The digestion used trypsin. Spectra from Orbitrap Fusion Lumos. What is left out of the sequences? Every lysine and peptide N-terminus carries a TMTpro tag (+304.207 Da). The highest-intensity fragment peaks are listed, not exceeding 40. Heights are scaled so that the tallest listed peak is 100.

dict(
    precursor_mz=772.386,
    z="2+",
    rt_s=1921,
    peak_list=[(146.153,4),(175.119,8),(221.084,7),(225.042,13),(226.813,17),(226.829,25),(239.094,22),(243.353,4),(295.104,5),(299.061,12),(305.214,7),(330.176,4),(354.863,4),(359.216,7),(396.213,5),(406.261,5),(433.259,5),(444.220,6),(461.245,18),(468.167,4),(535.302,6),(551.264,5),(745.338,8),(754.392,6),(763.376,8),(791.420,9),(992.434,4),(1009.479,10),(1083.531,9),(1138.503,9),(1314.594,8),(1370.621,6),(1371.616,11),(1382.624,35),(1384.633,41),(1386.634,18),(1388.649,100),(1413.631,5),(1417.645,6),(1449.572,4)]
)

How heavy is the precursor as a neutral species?
1542.757 Da, obtained as 2 × (m/z − 1.00728).

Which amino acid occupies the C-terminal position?
Arginine, symbol R.

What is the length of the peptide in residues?
Length: 10 residues.

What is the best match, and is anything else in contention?
TEQQYENATR 0.99

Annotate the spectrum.
175.119 = y1 | 305.214 = tag ion | 330.176 = y3-NH3 | 406.261 = b1 | 444.220 = y4-NH3 | 461.245 = y4 | 535.302 = b2 | 763.376 = prec-H2O²⁺ | 791.420 = b4 | 992.434 = y8-NH3 | 1009.479 = y8 | 1083.531 = b6 | 1138.503 = y9

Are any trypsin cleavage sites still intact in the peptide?
None present.

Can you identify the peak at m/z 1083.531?
Ion: b6. m/z: 1083.531. Corresponds to the first 6 residues (TEQQYE), charge 1+.